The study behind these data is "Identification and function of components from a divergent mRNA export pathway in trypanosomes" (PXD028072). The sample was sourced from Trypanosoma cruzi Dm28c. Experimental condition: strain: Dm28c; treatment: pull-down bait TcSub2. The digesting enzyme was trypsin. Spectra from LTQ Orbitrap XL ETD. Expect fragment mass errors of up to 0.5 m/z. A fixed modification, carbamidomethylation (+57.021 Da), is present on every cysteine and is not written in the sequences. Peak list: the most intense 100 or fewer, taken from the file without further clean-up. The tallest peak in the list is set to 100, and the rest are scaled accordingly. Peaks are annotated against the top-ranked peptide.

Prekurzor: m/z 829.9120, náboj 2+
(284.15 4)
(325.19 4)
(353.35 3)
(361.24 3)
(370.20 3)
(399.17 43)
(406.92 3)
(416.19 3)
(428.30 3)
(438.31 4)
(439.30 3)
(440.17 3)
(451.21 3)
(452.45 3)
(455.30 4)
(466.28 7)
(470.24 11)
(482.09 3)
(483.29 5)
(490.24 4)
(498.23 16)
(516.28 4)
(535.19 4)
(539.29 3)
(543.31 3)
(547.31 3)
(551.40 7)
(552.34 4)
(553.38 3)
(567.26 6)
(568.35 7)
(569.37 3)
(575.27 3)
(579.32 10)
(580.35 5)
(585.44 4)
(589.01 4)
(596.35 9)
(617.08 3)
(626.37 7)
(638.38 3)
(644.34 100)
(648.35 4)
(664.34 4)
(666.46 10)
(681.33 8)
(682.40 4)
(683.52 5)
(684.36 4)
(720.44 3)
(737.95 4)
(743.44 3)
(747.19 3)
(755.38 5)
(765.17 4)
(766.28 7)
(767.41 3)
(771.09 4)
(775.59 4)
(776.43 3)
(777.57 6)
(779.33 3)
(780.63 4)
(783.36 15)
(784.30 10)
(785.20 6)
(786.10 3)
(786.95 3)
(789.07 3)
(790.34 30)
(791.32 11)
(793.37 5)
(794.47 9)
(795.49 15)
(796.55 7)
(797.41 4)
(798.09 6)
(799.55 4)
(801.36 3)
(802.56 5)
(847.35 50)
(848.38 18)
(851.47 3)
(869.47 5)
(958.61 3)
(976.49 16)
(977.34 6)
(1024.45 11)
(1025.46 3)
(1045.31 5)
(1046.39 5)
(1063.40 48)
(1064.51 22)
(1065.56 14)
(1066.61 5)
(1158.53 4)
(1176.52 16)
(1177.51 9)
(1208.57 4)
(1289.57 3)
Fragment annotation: 847.35 [y7]; 1063.40 [y9]; 790.34 [y6]; 1064.51 [y9 iso1]; 848.38 [y7 iso1]; 1176.52 [y10]; 976.49 [y8]; 795.49 [b8-NH3]; 791.32 [y6 iso1]; 666.46 [b7-NH3]; 579.32 [b6-NH3 or y4]; 794.47 [b8-H2O]; 1177.51 [y10 iso1]; 596.35 [b6]; 568.35 [a6]; 466.28 [b5-NH3]; 796.55 [b8-NH3 iso1]; 977.34 [y8 iso1]; 483.29 [b5]; 869.47 [b9]; 683.52 [b7]; 1158.53 [y10-H2O]; 1208.57 [b12]; 455.30 [a5]; 370.20 [b4]; 1289.57 [y11]; 451.21 [y3]; 851.47 [b9-H2O]
Sequences that fit:
1. LANALLSEGPNQM[Oxidation]ER: 0.99
Elemental formula: C68H115N21O25S; Precursor mass error: +0.0 ppm; Share of listed intensity explained: 42%; Cleavages seen: 7 of 14; Protein match: Uncharacterized protein (C4B63_319g2, A0A2V2UGV0); Protein positions: 419-433; Protein's organism: Trypanosoma cruzi; Neutral mass: 1657.809 Da